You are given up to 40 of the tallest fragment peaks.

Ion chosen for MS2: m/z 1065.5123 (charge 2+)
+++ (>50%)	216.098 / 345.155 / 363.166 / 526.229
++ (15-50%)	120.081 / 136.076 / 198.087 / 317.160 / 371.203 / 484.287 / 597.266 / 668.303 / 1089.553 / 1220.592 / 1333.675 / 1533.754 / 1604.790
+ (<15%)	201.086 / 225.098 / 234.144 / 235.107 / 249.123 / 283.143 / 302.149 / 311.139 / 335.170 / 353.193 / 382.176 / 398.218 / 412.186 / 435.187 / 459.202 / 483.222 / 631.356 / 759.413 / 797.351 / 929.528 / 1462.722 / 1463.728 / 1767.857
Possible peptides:
- [Carbamyl]-ATFYAAEIMC[Carbamidomethyl]GLQFLHSK	very high, 99%
PTMs: carbamylation on the N-terminus and carbamidomethylation on C10 | Monoisotopic mass: 2129.0074 Da | Intensity explained: 97% | Order not shown by the fragments: A1-T2, G11-L12, S17-K18
Fragment matches: 363.166 (b3), 345.155 (b3-H2O), 526.229 (b4), 216.098 (b2), 597.266 (b5), 371.203 (y3), 198.087 (b2-H2O), 1220.592 (y10), 120.081 (imm F), 1533.754 (y13), 1604.790 (y14), 1333.675 (y11), 136.076 (imm Y), 1089.553 (y9), 484.287 (y4), 668.303 (b6), 335.170 (a3), 631.356 (y5), 234.144 (y2), 1462.722 (y12), 1463.728 (y12 isotope), 225.098 (int(HS)), 283.143 (int(FY-CO)), 929.528 (y8), 1767.857 (y15), 249.123 (int(TF)), 412.186 (int(TFY)), 483.222 (int(TFYA)), 311.139 (int(FY)), 435.187 (int(YAAE)), 759.413 (y6), 382.176 (int(FYA)), 201.086 (int(AE)), 398.218 (int(FLH)), 353.193 (y3-H2O), 235.107 (int(YA)), 459.202 (int(C[Carbamidomethyl]GLQ)), 797.351 (b7)

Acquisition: Organism: Homo sapiens. The sample: clinical group: histologically normal; time: adult; material: monocytes; extract: basic reversed-phase peptide fractionation; method: basic reversed-phase fractionation, LTQ Orbitrap Elite; fraction: 05. Protease for the digest: trypsin. Dissociation method: HCD.